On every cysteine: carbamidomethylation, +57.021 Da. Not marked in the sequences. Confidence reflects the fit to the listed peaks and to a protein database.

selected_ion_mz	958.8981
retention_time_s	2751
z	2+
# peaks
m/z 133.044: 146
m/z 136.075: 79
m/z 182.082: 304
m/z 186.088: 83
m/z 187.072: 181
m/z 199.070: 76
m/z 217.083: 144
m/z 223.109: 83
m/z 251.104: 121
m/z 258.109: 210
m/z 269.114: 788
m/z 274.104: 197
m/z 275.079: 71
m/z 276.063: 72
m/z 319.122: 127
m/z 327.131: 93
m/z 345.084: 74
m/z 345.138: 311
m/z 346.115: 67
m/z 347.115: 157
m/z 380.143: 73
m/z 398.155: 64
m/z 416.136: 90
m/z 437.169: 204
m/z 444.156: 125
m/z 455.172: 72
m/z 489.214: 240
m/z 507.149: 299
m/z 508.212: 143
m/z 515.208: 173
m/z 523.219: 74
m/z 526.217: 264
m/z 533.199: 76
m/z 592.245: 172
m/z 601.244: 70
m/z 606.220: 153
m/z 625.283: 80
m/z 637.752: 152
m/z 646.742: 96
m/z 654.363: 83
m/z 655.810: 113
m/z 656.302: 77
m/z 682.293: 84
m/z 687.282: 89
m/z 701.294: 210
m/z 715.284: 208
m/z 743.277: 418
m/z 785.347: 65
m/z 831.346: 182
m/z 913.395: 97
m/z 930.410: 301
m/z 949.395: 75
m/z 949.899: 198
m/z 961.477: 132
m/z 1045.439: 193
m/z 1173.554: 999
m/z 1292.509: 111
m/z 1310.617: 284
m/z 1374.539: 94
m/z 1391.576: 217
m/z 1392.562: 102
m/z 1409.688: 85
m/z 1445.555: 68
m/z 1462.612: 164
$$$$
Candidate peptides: {"ANCNKNEVDCSVAGESY": 0.99}
Chemical formula: C75H117N23O32S2 | Precursor error: +7.3 ppm | Cleavages seen: 11 of 16 | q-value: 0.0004 | Source protein: Uncharacterized protein (NEMVEDRAFT_v1g200173, A7RPI9) | Protein positions: 63-79 | Neutral mass: 1915.782 Da
Marked peaks:
- 133.044: C(cam) immonium
- 136.075: Y immonium
- 182.082: y1
- 186.088: b2
- 187.072: internal-GE
- 199.070: internal-ES-H2O
- 217.083: internal-ES
- 251.104: y2-H2O
- 258.109: internal-AGE
- 269.114: y2
- 274.104: internal-GES
- 275.079: internal-NC
- 276.063: internal-DC
- 346.115: b3
- 380.143: y3-H2O
- 398.155: y3
- 437.169: y4-H2O
- 455.172: y4
- 508.212: y5-H2O
- 523.219: b9(2+)
- 526.217: y5
- 625.283: y6
- 637.752: b11-H2O(2+)
- 687.282: b12-H2O(2+)
- 831.346: b7
- 913.395: b8-NH3
- 930.410: b8
- 949.899: prec-H2O(2+)
- 1045.439: b9
- 1292.509: b11
- 1374.539: b12-NH3
- 1391.576: b12
- 1462.612: b13

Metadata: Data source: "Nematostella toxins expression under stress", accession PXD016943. Biological source: Nematostella vectensis. Sample details: material: whole polyps (3 females pooled); strain: North Carolina population; treatment: control (20 °C, normal conditions). Protease: trypsin. Note that the data were acquired on Q Exactive with HCD fragmentation.